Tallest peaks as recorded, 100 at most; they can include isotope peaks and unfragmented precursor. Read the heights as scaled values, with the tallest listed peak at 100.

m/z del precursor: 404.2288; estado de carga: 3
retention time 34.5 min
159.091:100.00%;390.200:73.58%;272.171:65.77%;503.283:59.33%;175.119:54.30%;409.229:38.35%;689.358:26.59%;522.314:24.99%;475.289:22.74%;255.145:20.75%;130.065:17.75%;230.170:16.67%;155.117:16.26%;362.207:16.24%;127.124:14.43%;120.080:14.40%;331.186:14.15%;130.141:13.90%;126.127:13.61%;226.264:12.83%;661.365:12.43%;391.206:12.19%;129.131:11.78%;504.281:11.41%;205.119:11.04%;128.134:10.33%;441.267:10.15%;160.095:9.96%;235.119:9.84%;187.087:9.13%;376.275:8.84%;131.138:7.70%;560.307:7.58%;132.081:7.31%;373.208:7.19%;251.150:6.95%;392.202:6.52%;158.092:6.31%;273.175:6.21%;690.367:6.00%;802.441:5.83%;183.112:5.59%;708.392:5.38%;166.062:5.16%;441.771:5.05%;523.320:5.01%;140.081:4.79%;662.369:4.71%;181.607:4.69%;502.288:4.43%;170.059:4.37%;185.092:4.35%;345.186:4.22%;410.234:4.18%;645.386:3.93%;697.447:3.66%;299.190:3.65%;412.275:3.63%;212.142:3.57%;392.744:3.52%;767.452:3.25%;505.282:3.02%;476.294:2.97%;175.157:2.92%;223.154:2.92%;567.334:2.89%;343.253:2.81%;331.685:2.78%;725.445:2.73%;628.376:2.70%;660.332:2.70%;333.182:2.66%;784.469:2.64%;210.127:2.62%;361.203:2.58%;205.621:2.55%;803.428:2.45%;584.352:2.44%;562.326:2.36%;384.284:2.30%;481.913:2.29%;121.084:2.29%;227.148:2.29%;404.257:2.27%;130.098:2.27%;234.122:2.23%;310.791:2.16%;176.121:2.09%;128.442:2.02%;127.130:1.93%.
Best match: (tmt)-C(cam)LWIHPR
Est. probability: 99%
Could also be: n/a
Modifications: a TMT 6/10/11-plex tag on the N-terminus and carbamidomethylation on C1
Chemical formula: C53[13C]4H88N15[15N]O11S
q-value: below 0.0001
Source protein: Oxysterol-binding protein-related protein 8 (OSBPL8, Q9BZF1)
Residues: 494-500
Measured neutral mass: 1209.665 Da
Order not fixed by the main ion series: none
Assignments: imm(W) (159.091); b1+ (390.200); y2+ (272.171); b2+ (503.283); y1+ (175.119); y3+ (409.229); b3+ (689.358); y4+ (522.314); a2+ (475.289); y2-NH3+ (255.145); tag ion (230.170); a1+ (362.207); reporter (127.124); reporter (130.141); reporter (126.127); a3+ (661.365); b1+ iso1 (391.206); reporter (129.131); b2+ iso1 (504.281); y3++ (205.119); reporter (128.134); imm(W) iso1 (160.095); internal HP (235.119); reporter (131.138); internal IH (251.150); y3-NH3+ (392.202); y1-NH3+ (158.092); y2+ iso1 (273.175); b3+ iso1 (690.367); b4+ (802.441); y5+ (708.392); y4+ iso1 (523.320); a3+ iso1 (662.369); y3+ iso1 (410.234); b2+ iso2 (505.282); a2+ iso1 (476.294); internal IH-CO (223.154); y3++ iso1 (205.621); y1+ iso1 (176.121); reporter (127.130)

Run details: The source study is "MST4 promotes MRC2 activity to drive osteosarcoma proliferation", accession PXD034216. Sample organism: Homo sapiens. Sample conditions: strain: SaOS-2; material: osteosarcoma cells; tmt mix: MST4 overexpression and empty vector control, three replicates each. Enzymatic digestion was performed using trypsin. How were the spectra acquired? On Orbitrap Fusion, using HCD.